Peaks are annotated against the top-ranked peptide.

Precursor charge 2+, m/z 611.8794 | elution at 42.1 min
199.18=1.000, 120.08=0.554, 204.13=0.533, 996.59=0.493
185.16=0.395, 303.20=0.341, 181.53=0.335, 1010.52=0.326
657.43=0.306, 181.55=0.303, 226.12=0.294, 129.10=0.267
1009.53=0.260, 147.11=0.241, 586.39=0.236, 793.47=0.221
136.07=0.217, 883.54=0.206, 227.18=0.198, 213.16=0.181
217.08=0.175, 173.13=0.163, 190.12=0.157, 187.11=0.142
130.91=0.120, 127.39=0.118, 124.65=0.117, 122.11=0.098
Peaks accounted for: 147.11: y1 +K | 204.13: y2 +G | 303.20: y3 +V | 586.39: y6 +GLI | 657.43: y7 +A | 996.59: y11 | 227.18: b2 +LL | 129.10: y1-H2O | 187.11: y2-NH3 | 199.18: a2 | 185.16: IV-CO internal | 213.16: IV internal | 226.12: PQ internal
Top candidate: LLGGPQAGLIVGK
Posterior probability: 99%
Close rivals: nothing close
PTMs: none
Formula: C56H99N15O15
Calculated mass: 1221.7445 Da
Error: -0.2 ppm
Matched intensity: 58%
Bonds covered: 6 of 12
Measured neutral mass: 1221.744 Da

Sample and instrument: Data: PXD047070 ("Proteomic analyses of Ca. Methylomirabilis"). organism=Methylomirabilis (SeqCode). Sample details: treatment: methane-dependent complete denitrification; method: LC-MS/MS data-dependent acquisition. Enzyme: trypsin. Frag. method: HCD.